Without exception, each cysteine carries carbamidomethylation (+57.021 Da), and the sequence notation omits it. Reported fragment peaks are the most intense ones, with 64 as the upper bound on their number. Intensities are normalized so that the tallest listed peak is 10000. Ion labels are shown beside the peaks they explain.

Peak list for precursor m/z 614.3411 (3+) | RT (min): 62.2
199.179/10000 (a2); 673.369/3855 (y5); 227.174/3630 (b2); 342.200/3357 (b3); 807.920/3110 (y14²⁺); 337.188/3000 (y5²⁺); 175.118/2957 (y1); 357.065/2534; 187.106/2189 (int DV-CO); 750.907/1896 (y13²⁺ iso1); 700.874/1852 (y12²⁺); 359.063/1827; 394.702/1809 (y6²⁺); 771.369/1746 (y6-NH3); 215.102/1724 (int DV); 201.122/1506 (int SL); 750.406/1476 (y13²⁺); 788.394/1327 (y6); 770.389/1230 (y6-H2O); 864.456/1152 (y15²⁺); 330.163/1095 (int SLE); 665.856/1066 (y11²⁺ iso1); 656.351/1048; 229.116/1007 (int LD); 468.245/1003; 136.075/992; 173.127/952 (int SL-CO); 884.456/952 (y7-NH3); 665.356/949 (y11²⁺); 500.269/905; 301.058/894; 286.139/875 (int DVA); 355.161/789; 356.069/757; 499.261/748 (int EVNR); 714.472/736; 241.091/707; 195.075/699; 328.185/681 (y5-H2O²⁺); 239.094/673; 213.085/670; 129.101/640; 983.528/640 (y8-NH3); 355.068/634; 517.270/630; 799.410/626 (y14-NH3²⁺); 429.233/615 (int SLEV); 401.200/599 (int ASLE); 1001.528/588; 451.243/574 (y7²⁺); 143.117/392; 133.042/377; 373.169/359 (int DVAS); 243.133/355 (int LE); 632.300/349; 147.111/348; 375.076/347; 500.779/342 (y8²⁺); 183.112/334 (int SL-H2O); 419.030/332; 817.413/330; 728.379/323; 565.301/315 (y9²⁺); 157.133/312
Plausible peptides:
1. ILDVASLEVLN[+0.9840]EVNRR [0.98]
Elemental formula: C79H137N23O27; Error: -2.1 ppm; Matched intensity: 75%; Backbone bonds with an ion: 11 of 15; Observed mass: 1840.001 Da

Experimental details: Species: Homo sapiens. The sample: strain: HEK293; material: NOX4 co-immunoprecipitate from cell lysate; treatment: bait: anti-NOX4 antibody; mixed: NOX4 overexpressing versus control HEK293 cells; fraction: gel slice 08. For digestion, trypsin was used. Peptide fragmentation: HCD.